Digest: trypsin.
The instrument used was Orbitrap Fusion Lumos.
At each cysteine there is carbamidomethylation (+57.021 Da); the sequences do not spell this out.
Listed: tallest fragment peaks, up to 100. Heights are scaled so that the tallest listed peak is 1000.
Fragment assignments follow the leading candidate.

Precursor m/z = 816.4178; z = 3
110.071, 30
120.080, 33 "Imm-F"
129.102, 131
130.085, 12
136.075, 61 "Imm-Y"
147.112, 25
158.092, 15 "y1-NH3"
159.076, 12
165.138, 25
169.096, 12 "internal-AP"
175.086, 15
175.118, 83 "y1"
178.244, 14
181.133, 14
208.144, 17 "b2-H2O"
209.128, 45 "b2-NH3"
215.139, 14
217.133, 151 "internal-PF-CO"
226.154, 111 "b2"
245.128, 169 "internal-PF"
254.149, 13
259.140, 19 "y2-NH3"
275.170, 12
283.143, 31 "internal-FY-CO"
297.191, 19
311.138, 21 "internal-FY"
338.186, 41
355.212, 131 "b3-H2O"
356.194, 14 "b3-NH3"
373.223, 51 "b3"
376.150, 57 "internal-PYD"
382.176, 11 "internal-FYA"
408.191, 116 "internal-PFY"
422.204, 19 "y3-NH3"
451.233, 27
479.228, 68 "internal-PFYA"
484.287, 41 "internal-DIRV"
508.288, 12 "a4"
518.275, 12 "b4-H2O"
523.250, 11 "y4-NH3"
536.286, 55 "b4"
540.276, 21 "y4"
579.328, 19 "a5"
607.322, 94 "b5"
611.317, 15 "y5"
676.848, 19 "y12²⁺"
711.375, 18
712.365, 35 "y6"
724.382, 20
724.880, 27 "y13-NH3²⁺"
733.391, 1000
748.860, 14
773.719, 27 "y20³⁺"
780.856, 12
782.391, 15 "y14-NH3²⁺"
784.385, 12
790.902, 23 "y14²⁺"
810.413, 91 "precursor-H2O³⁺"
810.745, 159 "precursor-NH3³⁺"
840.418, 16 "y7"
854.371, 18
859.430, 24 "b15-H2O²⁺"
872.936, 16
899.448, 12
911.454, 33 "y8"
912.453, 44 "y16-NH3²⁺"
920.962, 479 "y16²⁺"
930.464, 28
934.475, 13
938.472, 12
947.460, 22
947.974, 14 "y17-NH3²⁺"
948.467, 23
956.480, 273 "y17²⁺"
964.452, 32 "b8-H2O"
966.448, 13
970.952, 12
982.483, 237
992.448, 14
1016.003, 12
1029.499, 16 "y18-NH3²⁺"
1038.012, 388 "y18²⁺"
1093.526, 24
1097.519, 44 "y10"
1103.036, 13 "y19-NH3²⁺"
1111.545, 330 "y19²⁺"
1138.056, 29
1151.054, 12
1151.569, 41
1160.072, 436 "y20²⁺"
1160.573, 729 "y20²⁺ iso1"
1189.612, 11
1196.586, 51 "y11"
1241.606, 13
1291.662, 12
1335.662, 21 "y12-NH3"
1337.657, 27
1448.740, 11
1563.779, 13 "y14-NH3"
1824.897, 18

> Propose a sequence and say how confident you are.
1. KPFYAPYDIRVDAAQTATYTR (confidence 99%)